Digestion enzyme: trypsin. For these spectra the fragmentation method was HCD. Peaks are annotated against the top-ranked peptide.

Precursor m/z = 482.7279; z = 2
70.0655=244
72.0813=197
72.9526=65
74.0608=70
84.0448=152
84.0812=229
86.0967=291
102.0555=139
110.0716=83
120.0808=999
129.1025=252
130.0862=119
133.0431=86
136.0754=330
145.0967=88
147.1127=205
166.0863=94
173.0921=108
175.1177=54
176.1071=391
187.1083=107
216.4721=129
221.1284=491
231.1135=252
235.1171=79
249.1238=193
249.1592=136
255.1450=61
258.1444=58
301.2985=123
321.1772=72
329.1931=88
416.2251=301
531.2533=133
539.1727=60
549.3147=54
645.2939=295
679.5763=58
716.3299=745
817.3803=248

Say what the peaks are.
m/z 70.07: P immonium
m/z 74.06: T immonium
m/z 120.08: F immonium
m/z 145.10: TA-CO internal
m/z 173.09: TA internal
m/z 175.12: y(1)+
m/z 221.13: a(2)+
m/z 231.11: b(2)-H2O+
m/z 249.12: b(2)+
m/z 255.15: y(2)-NH3+
m/z 329.19: y(3)+
m/z 416.23: y(4)+
m/z 531.25: y(5)+
m/z 645.29: y(6)+
m/z 716.33: y(7)+
m/z 817.38: y(8)+

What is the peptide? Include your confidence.
1. FTANDSGPR, probability 99%

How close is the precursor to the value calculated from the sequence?
Theory gives m/z 482.7278; the error is then +0.2 ppm.

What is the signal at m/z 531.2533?
m/z 531.2533 is identified as y(5)+, representing the last 5 residues (DSGPR), charge 1+.